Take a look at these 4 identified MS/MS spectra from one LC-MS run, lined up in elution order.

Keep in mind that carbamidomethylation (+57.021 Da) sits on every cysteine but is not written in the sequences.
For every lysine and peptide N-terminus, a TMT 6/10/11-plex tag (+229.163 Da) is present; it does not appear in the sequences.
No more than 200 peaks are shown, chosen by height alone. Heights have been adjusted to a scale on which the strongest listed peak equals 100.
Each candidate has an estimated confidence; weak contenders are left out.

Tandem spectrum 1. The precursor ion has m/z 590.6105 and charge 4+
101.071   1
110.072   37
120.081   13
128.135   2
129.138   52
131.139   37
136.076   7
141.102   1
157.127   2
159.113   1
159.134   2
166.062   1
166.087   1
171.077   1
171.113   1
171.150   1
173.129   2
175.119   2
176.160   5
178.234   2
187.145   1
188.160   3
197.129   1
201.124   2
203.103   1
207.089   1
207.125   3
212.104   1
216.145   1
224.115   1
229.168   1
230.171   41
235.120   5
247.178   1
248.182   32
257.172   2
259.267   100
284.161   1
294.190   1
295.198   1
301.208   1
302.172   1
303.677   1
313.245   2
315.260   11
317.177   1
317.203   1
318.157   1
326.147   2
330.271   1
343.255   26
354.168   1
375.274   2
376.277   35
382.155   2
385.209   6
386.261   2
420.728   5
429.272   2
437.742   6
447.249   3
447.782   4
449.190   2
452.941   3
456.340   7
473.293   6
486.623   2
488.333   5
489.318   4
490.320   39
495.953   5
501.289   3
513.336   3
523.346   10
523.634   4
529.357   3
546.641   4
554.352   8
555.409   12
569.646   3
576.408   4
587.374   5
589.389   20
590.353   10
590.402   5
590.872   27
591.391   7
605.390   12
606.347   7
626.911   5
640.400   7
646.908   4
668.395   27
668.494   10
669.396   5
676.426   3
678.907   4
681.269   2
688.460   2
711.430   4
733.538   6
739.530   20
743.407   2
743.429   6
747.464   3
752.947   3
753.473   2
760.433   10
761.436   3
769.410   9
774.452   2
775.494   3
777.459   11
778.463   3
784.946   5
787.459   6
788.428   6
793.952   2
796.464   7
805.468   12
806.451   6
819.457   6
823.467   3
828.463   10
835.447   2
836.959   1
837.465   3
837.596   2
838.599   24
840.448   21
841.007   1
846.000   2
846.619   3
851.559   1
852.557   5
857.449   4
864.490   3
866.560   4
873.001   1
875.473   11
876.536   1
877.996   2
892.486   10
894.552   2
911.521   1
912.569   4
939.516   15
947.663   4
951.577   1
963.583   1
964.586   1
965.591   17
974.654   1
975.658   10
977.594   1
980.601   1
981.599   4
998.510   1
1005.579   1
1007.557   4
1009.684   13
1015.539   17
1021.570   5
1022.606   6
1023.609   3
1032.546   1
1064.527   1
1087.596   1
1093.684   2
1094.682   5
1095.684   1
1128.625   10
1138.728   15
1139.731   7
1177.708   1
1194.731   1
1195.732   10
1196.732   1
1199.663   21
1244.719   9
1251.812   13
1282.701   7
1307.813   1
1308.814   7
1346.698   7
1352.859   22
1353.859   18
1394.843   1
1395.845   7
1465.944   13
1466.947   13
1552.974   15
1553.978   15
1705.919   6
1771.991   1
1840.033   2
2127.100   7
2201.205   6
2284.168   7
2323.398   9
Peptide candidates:
1. IPNNHSLTLEYIKK via the M+2 peak	confident, 99%
PTMs: only the fixed ones
Theoretical neutral mass: 2356.4087 Da
Explained intensity: 34%
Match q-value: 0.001
Protein: Putative L-amino-acid oxidase YobN (yobN, O34363)
Protein's organism: Bacillus subtilis
Neutral mass: 2358.413 Da (M+2 peak)
Peak labels: 129.14: reporter ion, 230.17: cleaved tag, 131.14: reporter ion, 110.07: Imm-H, 376.28: y1, 668.40: b4, 343.26: b1, 1352.86: y7, 1353.86: y7 13C, 1552.97: y9, 1138.73: y5, 1553.98: y9 13C, 1009.68: y4, 1251.81: y6, 1465.94: y8, 1466.95: y8 13C, 315.26: a1, 892.49: b6, 554.35: b3, 136.08: Imm-Y, 1139.73: y5 13C, 640.40: a4, 733.54: y2, 437.74: b6-H2O++, 788.43: b5-NH3, 669.40: b4 13C, 489.32: y8+++, 864.49: a6, 846.62: y3, 326.15: PNN internal, 128.14: reporter ion, 284.16: SLT-H2O internal, 1005.58: b7, 302.17: SLT internal

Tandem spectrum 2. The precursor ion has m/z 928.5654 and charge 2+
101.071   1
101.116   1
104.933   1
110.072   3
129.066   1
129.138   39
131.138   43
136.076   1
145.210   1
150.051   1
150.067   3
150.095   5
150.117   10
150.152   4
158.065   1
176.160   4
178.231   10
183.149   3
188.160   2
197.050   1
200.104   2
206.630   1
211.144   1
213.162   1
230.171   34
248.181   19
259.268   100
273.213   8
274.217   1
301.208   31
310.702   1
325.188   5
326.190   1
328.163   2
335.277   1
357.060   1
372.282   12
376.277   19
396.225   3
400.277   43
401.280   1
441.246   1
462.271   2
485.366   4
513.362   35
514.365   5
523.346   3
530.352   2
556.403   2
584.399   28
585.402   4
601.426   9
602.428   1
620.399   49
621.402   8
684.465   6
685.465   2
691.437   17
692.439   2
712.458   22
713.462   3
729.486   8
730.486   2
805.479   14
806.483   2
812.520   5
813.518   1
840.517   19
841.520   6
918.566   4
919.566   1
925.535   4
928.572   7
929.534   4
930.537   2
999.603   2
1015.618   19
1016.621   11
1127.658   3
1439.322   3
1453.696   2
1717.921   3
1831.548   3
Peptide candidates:
1. AVIAQQPINAPFK via the M+1 peak	confident, 99%
PTMs: only the fixed ones
Theoretical neutral mass: 1854.1133 Da
Explained intensity: 70%
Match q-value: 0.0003
Protein: DNA-directed RNA polymerase subunit beta' (rpoC, P37871)
Protein's organism: Bacillus subtilis
Neutral mass: 1855.116 Da (M+1 peak)
Peak labels: 620.40: y3, 131.14: reporter ion, 400.28: b2, 129.14: reporter ion, 513.36: b3, 230.17: cleaved tag, 301.21: b1, 584.40: b4, 712.46: b5, 376.28: y1, 1015.62: y7, 840.52: b6, 691.44: y4, 805.48: y5, 372.28: a2, 1016.62: y7 13C, 273.21: a1, 621.40: y3 13C, 841.52: b6 13C, 684.47: a5, 812.52: a6, 325.19: PIN internal, 514.37: b3 13C, 585.40: b4 13C, 485.37: a3, 918.57: y6, 183.15: PI-CO internal, 396.23: PINA internal, 713.46: b5 13C, 523.35: y2, 328.16: AQQ internal, 692.44: y4 13C, 556.40: a4, 806.48: y5 13C, 685.47: a5 13C, 200.10: AQ internal, 401.28: b2 13C, 211.14: PI internal, 441.25: IAQQ internal, 213.16: VI internal, 919.57: y6 13C, 813.52: a6 13C, 326.19: PIN internal 13C, 101.07: Imm-Q, 274.22: a1 13C

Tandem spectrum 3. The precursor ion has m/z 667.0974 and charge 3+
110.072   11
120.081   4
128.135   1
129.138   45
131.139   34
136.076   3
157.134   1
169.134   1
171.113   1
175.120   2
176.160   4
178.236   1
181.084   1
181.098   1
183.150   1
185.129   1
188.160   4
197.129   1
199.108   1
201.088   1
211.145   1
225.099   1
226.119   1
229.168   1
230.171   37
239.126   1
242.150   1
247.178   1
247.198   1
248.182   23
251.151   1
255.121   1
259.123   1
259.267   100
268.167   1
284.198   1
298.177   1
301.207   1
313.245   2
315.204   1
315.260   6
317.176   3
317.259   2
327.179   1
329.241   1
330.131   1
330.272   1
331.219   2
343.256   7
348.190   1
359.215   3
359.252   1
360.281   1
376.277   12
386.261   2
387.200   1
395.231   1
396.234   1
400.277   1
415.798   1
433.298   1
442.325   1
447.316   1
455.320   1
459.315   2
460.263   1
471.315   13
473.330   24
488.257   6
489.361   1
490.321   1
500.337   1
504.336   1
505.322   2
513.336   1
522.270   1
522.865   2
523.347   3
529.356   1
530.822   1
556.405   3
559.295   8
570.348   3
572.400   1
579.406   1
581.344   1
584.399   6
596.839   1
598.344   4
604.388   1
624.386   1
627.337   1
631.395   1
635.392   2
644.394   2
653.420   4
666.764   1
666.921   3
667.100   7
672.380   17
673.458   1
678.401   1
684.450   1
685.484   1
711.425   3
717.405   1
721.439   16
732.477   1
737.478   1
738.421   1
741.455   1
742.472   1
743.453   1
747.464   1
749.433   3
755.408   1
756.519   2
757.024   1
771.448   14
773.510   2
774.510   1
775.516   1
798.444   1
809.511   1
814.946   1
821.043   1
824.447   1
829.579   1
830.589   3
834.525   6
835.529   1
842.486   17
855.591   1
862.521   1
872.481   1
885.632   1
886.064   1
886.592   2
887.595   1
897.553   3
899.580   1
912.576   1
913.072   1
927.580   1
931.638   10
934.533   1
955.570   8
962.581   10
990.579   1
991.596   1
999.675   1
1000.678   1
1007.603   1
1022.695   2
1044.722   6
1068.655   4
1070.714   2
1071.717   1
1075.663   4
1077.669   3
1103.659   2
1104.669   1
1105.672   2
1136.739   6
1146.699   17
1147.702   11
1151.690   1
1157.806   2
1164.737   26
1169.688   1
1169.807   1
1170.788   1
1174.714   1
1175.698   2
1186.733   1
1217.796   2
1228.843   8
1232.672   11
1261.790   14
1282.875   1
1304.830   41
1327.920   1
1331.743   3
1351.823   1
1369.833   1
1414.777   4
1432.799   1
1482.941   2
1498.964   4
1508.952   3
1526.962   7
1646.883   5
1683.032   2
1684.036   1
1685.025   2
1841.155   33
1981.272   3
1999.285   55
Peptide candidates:
1. EEALVAILTKPK	confident, 99%
PTMs: only the fixed ones
Theoretical neutral mass: 1998.2697 Da
Precursor mass error: +0.3 ppm
Explained intensity: 40%
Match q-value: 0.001
Protein: ATP-dependent Clp protease ATP-binding subunit ClpX (clpX, P50866)
Protein's organism: Bacillus subtilis
Neutral mass: 1998.270 Da
Cleavage: one end was not made by the enzyme
Peak labels: 1999.29: parent, 129.14: reporter ion, 230.17: cleaved tag, 131.14: reporter ion, 473.33: y2, 842.49: b6, 672.38: b4, 771.45: b5, 376.28: y1, 931.64: y4, 559.30: b3, 955.57: b7, 1228.84: y7, 667.10: parent+++, 1526.96: b10, 1044.72: y5, 488.26: b2, 1068.66: b8, 1498.96: a10, 1508.95: b10-H2O, 830.59: y3, 359.22: b1, 331.22: a1, 522.87: y5++, 756.52: y10++, 1157.81: y6, 460.26: a2, 455.32: y2-H2O, 579.41: y6++, 415.80: y3++, 1151.69: b9-H2O, 128.14: reporter ion, 284.20: ALV internal, 743.45: a5, 927.58: a7, 685.48: ILTK internal, 1327.92: y8, 572.40: LTK internal, 821.04: y11++, 359.25: y1-NH3, 757.02: y10++ 13C

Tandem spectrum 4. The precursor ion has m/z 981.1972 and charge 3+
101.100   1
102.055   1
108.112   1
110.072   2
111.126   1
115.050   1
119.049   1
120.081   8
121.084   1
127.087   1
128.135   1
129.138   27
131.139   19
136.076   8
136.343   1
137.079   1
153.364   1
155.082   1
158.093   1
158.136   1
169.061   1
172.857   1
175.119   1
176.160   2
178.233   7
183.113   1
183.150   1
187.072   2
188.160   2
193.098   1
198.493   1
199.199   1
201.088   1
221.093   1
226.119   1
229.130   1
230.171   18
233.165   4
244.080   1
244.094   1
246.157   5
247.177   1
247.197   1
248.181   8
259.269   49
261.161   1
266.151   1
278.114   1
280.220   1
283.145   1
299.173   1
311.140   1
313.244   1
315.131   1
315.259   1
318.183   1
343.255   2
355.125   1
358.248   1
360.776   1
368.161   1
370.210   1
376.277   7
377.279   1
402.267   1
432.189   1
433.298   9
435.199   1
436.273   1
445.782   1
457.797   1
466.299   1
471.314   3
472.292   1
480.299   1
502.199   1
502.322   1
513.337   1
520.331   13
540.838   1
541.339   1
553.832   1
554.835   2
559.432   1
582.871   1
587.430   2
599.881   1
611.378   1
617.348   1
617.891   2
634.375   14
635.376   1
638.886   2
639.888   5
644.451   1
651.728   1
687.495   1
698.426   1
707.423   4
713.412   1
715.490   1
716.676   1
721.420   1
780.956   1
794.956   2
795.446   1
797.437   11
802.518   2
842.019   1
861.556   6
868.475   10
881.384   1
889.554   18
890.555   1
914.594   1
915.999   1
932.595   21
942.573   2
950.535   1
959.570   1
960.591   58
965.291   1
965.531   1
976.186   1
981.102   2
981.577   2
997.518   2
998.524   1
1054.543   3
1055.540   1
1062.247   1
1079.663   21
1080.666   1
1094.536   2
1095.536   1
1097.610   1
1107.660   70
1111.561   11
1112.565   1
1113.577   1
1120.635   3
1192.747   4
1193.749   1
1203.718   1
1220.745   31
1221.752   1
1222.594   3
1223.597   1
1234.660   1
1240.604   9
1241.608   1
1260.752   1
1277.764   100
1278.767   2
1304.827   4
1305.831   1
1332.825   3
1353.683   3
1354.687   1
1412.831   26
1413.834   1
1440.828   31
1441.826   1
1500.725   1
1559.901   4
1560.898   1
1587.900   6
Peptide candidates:
1. KGASSAFLGYFIEGGEAYNSGK via the M+1 peak	confident, 99%
PTMs: only the fixed ones
Theoretical neutral mass: 2939.5638 Da
Explained intensity: 80%
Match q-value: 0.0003
Protein: Dipeptide-binding protein DppE (dppE, P26906)
Protein's organism: Bacillus subtilis
Neutral mass: 2940.570 Da (M+1 peak)
Peak labels: 1277.76: b9, 1107.66: b7, 960.59: b6, 1220.75: b8, 1440.83: b10, 129.14: reporter ion, 1412.83: a10, 932.60: a6, 1079.66: a7, 131.14: reporter ion, 889.55: b5, 230.17: cleaved tag, 634.38: y4, 520.33: y3, 797.44: y5, 1111.56: y9, 868.48: y6, 433.30: y2, 1240.60: y10, 136.08: Imm-Y, 120.08: Imm-F, 376.28: y1, 861.56: a5, 1587.90: b11, 1559.90: a11, 1192.75: a8, 233.17: FL-CO internal, 1222.59: y10-H2O, 1054.54: y8, 1353.68: y11, 997.52: y7, 587.43: b1, 1278.77: b9 13C, 802.52: b4, 1094.54: y9-NH3, 942.57: b6-H2O, 187.07: EG internal, 617.35: y4-NH3, 1113.58: y9 13C2, 715.49: b3, 687.50: a3, 261.16: FL internal, 315.13: GGEA internal, 1112.57: y9 13C, 1560.90: a11 13C, 1080.67: a7 13C, 244.09: EGG internal, 368.16: GYF internal, 644.45: b2, 193.10: GY-CO internal, 1193.75: a8 13C, 1203.72: b8-NH3, 1241.61: y10 13C, 283.15: YF-CO internal, 278.11: YN internal, 502.32: y3-H2O, 436.27: b5-H2O++, 1413.83: a10 13C, 559.43: a1, 221.09: GY internal, 1055.54: y8 13C, 311.14: YF internal, 890.56: b5 13C, 358.25: b3++, 1223.60: y10-H2O 13C, 201.09: EA internal, 318.18: FLG internal, 1354.69: y11 13C, 102.06: Imm-E, 169.06: EG-H2O internal, 128.14: reporter ion, 1095.54: y9-NH3 13C, 377.28: y1 13C, 115.05: GG internal, 635.38: y4 13C, 1221.75: b8 13C, 1441.83: b10 13C, 998.52: y7 13C, 121.08: Imm-F 13C, 137.08: Imm-Y 13C

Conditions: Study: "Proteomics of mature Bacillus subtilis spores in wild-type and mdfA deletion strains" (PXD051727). Sample species: Bacillus subtilis PY79. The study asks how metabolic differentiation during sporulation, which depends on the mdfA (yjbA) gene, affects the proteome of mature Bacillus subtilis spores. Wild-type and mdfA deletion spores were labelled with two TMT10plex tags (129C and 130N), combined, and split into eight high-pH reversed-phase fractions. Digestion: trypsin. Mass spectrometer: Orbitrap Fusion.